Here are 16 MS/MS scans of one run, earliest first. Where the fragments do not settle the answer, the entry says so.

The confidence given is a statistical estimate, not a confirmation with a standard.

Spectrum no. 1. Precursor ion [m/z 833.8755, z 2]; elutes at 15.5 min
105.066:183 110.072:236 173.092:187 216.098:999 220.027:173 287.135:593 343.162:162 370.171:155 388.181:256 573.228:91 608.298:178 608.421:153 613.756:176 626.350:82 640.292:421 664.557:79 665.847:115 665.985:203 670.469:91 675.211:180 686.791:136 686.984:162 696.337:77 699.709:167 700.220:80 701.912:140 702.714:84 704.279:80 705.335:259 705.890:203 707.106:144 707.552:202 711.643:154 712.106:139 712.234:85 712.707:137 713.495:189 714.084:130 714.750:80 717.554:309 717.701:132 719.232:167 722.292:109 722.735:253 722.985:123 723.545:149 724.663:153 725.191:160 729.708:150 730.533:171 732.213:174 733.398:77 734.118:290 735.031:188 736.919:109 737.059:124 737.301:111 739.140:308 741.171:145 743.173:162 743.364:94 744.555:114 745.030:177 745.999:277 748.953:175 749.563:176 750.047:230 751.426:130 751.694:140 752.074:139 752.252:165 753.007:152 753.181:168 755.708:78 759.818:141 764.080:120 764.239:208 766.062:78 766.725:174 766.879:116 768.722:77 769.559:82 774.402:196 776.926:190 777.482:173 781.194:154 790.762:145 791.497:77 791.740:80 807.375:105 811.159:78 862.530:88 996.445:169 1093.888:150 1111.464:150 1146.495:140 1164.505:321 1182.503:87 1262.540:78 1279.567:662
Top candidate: SQATPADNNNQTATHP, strong, 90%
Theoretical neutral mass: 1665.7343 Da
Share of listed intensity explained: 24%
Stretches of unproven order: S1-Q2, N8-P16
Interpreted peaks: H immonium (110.07), b2 (216.10), b3 (287.14), b4-H2O (370.17), b4 (388.18), y12^2 (640.29), y9 (996.45), y10 (1111.46), y11-H2O (1164.51), y11 (1182.50), y12-NH3 (1262.54), y12 (1279.57)

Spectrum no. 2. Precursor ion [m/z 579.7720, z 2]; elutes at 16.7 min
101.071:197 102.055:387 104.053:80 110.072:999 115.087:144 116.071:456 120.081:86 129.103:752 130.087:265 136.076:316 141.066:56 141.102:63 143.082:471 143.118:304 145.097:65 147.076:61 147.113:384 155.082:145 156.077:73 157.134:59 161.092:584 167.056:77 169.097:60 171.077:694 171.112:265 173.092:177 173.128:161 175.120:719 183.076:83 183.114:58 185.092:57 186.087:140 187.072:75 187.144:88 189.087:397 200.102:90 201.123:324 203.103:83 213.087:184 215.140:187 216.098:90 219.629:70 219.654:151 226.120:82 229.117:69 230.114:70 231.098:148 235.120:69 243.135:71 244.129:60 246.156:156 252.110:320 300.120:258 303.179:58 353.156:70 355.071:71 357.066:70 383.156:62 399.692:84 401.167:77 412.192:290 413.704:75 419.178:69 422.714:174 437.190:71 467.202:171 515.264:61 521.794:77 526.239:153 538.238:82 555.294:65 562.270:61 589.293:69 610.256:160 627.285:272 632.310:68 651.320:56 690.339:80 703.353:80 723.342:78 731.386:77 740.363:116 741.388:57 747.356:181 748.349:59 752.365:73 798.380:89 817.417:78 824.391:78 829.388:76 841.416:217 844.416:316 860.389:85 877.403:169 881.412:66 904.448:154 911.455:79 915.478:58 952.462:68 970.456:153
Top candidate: TSETSMEFVK, moderate, 75% / something unlisted, very weak, 25%
Interpreted peaks: E immonium (102.06), M immonium (104.05), F immonium (120.08), y1-H2O (129.10), y1-NH3 (130.09), y1 (147.11), a2 (161.09), b2-H2O (171.08), b2 (189.09), b3-H2O (300.12), b4-H2O (401.17), b4 (419.18), y6-NH3 (723.34), y6 (740.36), y7-NH3 (824.39), y7 (841.42), y8 (970.46)

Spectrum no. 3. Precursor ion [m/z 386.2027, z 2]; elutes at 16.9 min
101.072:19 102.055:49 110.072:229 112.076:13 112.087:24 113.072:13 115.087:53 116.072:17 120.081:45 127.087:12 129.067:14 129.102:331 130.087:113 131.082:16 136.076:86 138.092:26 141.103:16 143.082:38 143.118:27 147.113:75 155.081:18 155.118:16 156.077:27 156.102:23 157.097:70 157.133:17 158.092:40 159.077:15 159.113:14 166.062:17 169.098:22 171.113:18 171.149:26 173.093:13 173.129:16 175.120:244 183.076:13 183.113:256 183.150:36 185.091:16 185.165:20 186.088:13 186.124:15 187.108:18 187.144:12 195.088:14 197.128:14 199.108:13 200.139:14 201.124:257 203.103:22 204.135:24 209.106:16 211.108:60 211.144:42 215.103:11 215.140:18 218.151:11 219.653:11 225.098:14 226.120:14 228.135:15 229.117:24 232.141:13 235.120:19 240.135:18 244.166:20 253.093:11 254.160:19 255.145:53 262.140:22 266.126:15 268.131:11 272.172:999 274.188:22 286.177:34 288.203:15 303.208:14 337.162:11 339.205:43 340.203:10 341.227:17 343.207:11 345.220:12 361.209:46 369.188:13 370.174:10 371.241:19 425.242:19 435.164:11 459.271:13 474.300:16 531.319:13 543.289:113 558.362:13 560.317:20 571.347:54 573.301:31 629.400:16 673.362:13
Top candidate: EVGVDPR, very weak, 25% / something unlisted, moderate, 75%
Interpreted peaks: a1 (102.06), R-NH3 immonium (112.09), int VG-CO (129.10), int VG (157.10), y1-NH3 (158.09), y1 (175.12), int VD-CO (187.11), a2 (201.12), b2-H2O (211.11), int VD (215.10), b2 (229.12), y4-NH3^2 (235.12), y2-H2O (254.16), y2-NH3 (255.15), b3-H2O (268.13), y2 (272.17), y3-H2O (369.19), y3-NH3 (370.17), y5 (543.29)

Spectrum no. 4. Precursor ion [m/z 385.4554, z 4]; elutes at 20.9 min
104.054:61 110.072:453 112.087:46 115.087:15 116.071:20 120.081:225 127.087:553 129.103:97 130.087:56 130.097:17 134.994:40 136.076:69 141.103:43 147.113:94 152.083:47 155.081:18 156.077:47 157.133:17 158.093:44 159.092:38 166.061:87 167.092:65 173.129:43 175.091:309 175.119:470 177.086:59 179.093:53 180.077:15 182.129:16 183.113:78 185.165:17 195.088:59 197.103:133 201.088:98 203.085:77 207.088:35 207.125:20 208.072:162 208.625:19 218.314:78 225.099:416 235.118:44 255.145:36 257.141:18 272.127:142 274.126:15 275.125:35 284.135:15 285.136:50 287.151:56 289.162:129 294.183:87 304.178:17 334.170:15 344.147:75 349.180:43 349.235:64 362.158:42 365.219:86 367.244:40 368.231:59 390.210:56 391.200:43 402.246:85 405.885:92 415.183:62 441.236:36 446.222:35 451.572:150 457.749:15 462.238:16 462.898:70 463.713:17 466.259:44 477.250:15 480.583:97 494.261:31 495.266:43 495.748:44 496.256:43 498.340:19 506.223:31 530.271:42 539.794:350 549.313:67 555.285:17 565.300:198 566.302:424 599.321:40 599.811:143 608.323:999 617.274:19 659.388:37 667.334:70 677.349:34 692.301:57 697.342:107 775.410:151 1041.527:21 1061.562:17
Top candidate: unassigned

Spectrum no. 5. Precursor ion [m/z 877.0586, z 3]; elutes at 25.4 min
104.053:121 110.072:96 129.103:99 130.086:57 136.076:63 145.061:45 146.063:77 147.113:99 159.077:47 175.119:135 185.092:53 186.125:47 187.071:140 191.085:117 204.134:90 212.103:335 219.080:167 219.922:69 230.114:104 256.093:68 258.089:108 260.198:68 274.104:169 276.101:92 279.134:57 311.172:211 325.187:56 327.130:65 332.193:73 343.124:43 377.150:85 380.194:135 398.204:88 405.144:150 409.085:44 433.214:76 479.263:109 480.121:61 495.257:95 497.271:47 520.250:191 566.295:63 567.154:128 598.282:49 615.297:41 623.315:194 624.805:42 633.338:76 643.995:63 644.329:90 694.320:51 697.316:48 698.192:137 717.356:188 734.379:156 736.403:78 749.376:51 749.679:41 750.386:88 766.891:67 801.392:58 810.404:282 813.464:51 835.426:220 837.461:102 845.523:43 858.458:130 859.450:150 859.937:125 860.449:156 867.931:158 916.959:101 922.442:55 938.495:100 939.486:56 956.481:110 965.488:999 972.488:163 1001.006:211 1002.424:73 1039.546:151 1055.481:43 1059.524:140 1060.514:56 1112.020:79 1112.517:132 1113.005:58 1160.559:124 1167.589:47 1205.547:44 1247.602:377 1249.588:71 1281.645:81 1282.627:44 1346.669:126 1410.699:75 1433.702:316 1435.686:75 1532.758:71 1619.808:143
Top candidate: unidentified

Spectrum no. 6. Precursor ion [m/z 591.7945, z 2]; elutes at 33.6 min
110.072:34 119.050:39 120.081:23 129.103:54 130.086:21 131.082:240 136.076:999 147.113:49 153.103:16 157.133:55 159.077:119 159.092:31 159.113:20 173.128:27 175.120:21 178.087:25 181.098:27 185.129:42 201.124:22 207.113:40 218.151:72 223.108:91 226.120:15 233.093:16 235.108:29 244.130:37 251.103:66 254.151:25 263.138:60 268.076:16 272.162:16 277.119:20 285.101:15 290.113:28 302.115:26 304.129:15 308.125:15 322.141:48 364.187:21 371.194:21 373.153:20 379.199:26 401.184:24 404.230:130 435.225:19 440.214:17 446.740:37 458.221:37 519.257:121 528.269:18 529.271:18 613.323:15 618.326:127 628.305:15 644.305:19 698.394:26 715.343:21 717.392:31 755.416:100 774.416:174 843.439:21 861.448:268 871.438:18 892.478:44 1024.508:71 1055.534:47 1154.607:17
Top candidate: no confident match

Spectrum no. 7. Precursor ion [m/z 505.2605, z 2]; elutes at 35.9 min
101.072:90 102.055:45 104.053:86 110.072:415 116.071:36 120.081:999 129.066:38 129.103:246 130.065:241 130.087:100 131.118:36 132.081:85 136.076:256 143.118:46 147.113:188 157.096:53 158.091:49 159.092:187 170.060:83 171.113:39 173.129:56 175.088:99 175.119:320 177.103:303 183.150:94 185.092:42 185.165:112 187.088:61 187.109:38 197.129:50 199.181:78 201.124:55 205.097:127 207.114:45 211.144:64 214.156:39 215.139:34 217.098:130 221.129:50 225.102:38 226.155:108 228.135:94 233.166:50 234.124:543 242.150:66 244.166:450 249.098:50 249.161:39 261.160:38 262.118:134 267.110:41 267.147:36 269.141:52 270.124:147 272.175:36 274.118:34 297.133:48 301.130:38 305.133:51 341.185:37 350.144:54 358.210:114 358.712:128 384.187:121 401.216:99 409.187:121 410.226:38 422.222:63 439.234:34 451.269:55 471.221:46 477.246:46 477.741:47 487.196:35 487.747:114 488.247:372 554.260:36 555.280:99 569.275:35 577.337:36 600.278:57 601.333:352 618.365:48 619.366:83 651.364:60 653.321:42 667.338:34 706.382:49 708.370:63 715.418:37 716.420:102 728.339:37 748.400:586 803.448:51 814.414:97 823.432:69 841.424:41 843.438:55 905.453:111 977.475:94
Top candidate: NFFLSPER, moderate, 75% / something unlisted, very weak, 25%
Interpreted peaks: E immonium (102.06), F immonium (120.08), y1-NH3 (158.09), y1 (175.12), a2 (234.12), b2 (262.12), y3-NH3 (384.19), y3 (401.22), b3 (409.19), y7-H2O^2 (439.23), y4-NH3 (471.22), y4 (488.25), y5 (601.33), y6 (748.40)

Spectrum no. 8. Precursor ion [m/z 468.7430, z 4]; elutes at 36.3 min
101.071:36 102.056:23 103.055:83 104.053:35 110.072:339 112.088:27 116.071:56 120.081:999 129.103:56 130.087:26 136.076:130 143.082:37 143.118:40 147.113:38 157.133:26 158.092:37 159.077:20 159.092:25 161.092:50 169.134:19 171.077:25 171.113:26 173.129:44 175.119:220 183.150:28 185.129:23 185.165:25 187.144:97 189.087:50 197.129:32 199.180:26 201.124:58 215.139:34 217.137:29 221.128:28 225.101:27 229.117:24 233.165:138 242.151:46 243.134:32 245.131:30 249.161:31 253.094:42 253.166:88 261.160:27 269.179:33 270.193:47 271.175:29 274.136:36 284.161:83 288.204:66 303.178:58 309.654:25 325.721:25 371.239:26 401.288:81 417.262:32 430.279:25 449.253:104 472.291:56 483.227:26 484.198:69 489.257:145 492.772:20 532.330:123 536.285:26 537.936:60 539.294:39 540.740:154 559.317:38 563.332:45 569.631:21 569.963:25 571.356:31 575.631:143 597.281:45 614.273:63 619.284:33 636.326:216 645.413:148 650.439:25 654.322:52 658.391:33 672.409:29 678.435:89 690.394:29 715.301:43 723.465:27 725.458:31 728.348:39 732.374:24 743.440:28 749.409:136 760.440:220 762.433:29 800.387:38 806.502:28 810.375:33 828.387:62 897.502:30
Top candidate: not identified

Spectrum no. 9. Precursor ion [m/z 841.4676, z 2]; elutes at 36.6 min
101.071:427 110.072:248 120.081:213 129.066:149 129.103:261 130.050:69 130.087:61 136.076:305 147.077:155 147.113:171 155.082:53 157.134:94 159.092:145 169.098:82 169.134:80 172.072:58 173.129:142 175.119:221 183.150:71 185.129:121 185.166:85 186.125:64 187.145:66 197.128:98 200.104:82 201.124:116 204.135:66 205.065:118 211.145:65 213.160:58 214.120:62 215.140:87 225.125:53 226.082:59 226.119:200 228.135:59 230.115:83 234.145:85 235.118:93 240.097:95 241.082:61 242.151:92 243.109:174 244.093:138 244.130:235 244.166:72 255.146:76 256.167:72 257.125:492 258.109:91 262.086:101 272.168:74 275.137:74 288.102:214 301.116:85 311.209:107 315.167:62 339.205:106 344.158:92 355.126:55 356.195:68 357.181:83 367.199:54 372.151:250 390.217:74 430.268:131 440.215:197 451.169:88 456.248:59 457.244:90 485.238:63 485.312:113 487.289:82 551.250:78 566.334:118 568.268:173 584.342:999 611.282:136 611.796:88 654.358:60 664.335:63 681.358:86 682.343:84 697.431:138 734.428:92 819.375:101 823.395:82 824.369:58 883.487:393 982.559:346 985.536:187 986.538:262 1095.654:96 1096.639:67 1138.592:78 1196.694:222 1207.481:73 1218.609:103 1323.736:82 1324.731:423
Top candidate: no peptide assigned

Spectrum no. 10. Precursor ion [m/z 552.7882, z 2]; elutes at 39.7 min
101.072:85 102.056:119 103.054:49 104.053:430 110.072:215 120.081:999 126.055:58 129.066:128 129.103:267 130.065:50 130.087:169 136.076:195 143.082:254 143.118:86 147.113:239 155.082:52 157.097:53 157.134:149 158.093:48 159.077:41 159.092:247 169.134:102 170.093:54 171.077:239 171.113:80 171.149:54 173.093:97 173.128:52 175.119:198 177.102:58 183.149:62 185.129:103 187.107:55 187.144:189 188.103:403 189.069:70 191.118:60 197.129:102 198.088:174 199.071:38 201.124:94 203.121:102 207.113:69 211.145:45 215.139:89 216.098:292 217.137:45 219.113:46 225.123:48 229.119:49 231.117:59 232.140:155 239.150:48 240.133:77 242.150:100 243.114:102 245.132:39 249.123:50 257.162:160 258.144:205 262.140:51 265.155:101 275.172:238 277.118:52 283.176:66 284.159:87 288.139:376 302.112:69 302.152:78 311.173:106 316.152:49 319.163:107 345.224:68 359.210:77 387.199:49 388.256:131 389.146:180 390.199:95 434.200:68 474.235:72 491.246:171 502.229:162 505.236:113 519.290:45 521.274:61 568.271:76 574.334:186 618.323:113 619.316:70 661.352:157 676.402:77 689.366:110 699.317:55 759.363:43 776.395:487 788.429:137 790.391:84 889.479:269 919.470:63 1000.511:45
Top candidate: NTLSDWLQK, very strong, 99%
Theoretical neutral mass: 1103.5611 Da
Share of listed intensity explained: 34%
Stretches of unproven order: N1-T2
Interpreted peaks: Q immonium (101.07), y1-H2O (129.10), y1-NH3 (130.09), y1 (147.11), W immonium (159.09), a2 (188.10), b2-H2O (198.09), b2-NH3 (199.07), b2 (216.10), y2-H2O (257.16), y2-NH3 (258.14), y2 (275.17), b3-H2O (311.17), int LSD (316.15), y3 (388.26), int SDW (389.15), int LSDW (502.23), y4 (574.33), y5 (689.37), b6-H2O (699.32), y6-NH3 (759.36), y6 (776.40), y7 (889.48)

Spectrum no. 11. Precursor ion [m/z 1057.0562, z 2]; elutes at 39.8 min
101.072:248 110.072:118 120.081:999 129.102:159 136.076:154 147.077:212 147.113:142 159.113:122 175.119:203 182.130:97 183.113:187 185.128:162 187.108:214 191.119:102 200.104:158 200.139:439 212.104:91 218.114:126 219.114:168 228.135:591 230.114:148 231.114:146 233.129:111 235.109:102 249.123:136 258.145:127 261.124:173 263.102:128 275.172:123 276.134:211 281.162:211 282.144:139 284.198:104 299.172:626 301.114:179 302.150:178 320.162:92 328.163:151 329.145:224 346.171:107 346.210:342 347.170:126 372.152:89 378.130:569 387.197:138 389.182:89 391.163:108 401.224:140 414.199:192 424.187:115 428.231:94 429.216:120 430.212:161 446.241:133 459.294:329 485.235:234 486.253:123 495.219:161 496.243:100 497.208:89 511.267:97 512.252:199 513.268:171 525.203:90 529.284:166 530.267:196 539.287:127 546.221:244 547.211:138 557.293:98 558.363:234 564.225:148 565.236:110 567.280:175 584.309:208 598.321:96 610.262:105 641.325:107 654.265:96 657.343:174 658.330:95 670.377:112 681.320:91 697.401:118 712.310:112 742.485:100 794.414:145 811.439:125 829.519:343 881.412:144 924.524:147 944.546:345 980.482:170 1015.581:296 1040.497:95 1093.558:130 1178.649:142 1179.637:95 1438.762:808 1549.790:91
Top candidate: QVAFTQPYYANSAIVIAEK, strong, 90%
Theoretical neutral mass: 2112.0892 Da
Share of listed intensity explained: 38%
Stretches of unproven order: Q1-V2, T5-Q6, P7-Y8, N11-E18
Interpreted peaks: a1 (101.07), F immonium (120.08), y1-H2O (129.10), Y immonium (136.08), y1 (147.11), a2 (200.14), b2 (228.14), y2-H2O (258.15), b3-H2O (281.16), b3-NH3 (282.14), int AIV (284.20), b3 (299.17), int AFT-H2O (302.15), int AFT (320.16), int QPY (389.18), int PYY (424.19), b4-H2O (428.23), b4-NH3 (429.22), b4 (446.24), b5-H2O (529.28), b5-NH3 (530.27), b6-H2O (657.34), y9 (944.55), y10 (1015.58), y11 (1178.65), y13 (1438.76), y14-NH3 (1549.79)

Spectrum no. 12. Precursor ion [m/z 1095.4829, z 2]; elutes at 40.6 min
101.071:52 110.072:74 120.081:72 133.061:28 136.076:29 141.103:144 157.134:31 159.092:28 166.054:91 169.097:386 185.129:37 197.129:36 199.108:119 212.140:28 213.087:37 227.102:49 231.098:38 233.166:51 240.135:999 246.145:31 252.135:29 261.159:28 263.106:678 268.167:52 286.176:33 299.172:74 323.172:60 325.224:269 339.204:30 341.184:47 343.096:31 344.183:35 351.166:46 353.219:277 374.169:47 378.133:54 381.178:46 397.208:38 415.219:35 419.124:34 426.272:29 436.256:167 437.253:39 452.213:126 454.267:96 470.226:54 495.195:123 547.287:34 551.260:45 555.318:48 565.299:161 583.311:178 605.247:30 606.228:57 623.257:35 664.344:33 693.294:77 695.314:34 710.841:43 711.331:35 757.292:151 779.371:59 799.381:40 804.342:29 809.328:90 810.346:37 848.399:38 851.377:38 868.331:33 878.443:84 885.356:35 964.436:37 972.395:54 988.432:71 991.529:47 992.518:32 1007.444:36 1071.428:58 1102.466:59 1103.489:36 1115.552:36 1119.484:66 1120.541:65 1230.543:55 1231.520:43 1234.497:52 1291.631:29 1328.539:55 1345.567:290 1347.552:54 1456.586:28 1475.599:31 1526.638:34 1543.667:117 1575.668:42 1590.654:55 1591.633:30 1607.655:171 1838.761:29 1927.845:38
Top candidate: unidentified

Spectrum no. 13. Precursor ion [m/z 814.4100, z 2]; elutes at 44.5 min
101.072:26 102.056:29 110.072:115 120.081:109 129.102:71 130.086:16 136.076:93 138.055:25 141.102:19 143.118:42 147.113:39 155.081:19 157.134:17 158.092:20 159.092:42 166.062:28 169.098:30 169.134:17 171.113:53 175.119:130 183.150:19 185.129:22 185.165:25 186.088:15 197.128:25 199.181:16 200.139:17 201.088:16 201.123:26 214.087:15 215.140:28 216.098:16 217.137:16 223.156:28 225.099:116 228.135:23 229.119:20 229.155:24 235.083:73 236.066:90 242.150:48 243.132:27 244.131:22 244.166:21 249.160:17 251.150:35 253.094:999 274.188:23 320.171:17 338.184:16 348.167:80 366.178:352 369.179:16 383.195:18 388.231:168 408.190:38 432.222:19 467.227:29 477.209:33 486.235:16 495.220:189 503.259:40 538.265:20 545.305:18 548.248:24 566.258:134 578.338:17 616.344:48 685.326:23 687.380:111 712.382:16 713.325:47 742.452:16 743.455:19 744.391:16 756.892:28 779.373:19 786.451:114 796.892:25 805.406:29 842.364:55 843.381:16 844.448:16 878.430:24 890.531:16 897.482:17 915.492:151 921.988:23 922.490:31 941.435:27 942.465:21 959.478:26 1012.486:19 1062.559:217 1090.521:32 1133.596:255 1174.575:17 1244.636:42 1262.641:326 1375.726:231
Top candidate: DHLEAFEVALDNVR, strong, 90%
Theoretical neutral mass: 1626.8002 Da
Share of listed intensity explained: 76%
Stretches of unproven order: none
Interpreted peaks: E immonium (102.06), H immonium (110.07), F immonium (120.08), int AL-CO (157.13), y1-NH3 (158.09), y1 (175.12), int AL (185.13), int EA (201.09), int EV-CO (201.12), int LE-CO (215.14), int HL-CO (223.16), a2 (225.10), int EV (229.12), b2-H2O (235.08), int LE (243.13), int HL (251.15), b2 (253.09), y2 (274.19), a3 (338.18), b3-H2O (348.17), b3 (366.18), y3 (388.23), a4 (467.23), b4-H2O (477.21), y4-NH3 (486.24), b4 (495.22), y4 (503.26), a5 (538.27), b5-H2O (548.25), b5 (566.26), y5 (616.34), y6 (687.38), b6 (713.33), y13^2 (756.89), y7 (786.45), prec-H2O^2 (805.41), b7 (842.36), y8-H2O (897.48), y8 (915.49), b8 (941.44), y9 (1062.56), y10 (1133.60), y11-H2O (1244.64), y11 (1262.64), y12 (1375.73)
Likely interfering peptide: AVAFM[Oxidation]MDDALLAGER [z=2] - b2 (171.11), b3 (242.15), y4 (432.22), y5 (545.31), y8 (844.45), y9 (959.48), y10 (1090.52)

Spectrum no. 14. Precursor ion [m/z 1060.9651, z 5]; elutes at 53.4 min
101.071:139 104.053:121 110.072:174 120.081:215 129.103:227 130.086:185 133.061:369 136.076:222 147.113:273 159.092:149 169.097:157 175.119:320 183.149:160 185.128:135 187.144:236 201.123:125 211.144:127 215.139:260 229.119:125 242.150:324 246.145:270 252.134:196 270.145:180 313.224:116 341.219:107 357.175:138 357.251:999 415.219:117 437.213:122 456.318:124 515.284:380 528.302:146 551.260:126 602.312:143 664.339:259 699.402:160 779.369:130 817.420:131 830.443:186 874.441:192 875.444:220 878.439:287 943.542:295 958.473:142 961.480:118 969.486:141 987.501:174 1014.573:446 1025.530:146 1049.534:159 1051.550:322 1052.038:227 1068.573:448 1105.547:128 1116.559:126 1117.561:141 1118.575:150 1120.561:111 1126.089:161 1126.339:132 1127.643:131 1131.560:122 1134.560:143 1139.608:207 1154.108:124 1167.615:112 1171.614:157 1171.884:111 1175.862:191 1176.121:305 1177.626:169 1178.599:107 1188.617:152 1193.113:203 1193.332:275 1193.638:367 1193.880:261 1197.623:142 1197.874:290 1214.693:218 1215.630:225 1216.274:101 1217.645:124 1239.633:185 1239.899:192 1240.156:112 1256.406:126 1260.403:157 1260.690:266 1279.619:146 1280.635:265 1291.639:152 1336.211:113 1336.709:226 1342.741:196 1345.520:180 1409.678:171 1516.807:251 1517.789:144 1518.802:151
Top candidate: none found

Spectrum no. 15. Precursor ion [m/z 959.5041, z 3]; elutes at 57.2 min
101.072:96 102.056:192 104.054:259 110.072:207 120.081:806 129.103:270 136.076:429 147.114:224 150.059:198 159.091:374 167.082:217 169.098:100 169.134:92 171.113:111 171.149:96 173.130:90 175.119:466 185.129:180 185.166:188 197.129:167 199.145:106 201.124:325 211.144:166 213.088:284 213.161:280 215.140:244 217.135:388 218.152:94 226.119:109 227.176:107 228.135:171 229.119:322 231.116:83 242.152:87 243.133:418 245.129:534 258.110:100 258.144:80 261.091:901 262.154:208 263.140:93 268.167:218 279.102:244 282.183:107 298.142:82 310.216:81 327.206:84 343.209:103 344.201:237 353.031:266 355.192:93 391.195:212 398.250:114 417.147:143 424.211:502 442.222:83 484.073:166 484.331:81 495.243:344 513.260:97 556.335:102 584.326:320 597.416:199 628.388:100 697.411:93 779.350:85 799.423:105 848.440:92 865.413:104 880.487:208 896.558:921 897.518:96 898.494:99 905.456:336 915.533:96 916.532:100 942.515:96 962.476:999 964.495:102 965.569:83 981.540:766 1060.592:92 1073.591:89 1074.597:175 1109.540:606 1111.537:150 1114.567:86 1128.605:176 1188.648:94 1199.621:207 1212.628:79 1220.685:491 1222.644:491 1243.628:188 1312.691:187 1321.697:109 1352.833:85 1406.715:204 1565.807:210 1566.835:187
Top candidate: VVSIGDIDVANDLPFVLFGGMNVLESR, very strong, 99%
Theoretical neutral mass: 2875.4790 Da
Share of listed intensity explained: 31%
Stretches of unproven order: S3-D8, A10-L13, P14-F15, M21-L24
Interpreted peaks: E immonium (102.06), M immonium (104.05), F immonium (120.08), a2 (171.15), y1 (175.12), b2 (199.15), y2-NH3 (245.13), int SIG (258.14), y2 (262.15), b3-H2O (268.17), int NVL (327.21), int PFV (344.20), y3 (391.20), b8 (799.42), y7 (848.44), b9-H2O (880.49), b9 (898.49), y8 (905.46), y9 (962.48), y10 (1109.54), y11 (1222.64), y12 (1321.70), y14 (1565.81)

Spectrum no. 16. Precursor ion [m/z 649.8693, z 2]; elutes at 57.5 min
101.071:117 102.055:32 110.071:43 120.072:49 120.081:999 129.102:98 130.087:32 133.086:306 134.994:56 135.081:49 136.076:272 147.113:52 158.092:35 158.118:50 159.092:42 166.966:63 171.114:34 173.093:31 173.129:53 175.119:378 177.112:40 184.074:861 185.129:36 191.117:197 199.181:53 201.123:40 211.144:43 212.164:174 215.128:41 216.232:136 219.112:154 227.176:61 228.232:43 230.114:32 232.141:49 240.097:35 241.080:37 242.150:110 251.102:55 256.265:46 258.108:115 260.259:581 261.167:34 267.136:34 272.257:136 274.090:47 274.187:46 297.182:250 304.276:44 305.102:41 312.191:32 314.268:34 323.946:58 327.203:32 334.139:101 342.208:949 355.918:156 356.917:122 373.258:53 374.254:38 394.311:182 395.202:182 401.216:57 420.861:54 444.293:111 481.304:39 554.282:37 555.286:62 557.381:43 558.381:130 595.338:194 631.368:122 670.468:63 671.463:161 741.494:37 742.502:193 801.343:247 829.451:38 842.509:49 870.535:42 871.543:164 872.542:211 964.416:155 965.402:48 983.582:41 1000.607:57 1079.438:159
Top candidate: unknown

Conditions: Proteins were digested with trypsin. The instrument was Q Exactive.